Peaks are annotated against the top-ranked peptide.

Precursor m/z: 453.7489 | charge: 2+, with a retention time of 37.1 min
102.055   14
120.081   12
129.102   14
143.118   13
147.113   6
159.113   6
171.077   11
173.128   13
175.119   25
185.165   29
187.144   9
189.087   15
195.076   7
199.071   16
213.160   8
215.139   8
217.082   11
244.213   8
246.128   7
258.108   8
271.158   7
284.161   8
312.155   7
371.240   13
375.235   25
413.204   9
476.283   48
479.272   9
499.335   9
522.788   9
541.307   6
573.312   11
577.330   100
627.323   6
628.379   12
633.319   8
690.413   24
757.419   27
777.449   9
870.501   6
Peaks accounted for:
m/z 175.119: y1
m/z 375.235: y3
m/z 476.283: y4
m/z 577.330: y5
m/z 690.413: y6
m/z 777.449: y7
m/z 217.082: b2
m/z 199.071: b2-H2O
m/z 312.155: b3-H2O
m/z 413.204: b4-H2O
m/z 102.055: a1
m/z 189.087: a2
m/z 187.144: IT-CO internal
m/z 215.139: IT internal
Possible peptides:
1. ESITTSIR [0.99]
PTMs: none
Molecular formula: C37H67N11O15
Mass error: +1.6 ppm
Share of listed intensity explained: 54%
Bonds covered: 6 of 7
Order not shown by the fragments: S6-I7
Likely co-fragmented peptide: VLTSSIEEKPVR, charge 3, m/z 453.26; its peaks: b2 213.160, y3 371.240, y4 499.335, y5 628.379, y6 757.419, y7 870.501

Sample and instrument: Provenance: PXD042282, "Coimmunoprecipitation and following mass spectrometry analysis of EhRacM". Sample from Entamoeba histolytica HM-1:IMSS. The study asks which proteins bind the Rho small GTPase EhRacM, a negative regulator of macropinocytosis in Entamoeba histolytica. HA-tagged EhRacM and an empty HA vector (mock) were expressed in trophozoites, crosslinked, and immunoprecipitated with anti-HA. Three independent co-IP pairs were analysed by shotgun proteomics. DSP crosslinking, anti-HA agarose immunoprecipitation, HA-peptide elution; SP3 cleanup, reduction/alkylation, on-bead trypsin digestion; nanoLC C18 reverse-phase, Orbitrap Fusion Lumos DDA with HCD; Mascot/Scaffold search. Experimental condition: strain: HM-1:IMSS; material: trophozoites; genotype: HA-EhRacM overexpression; treatment: DSP crosslinking; medium: BIS medium; extract: anti-HA co-immunoprecipitation eluate. Proteins were digested with trypsin. Source instrument: Orbitrap Fusion Lumos.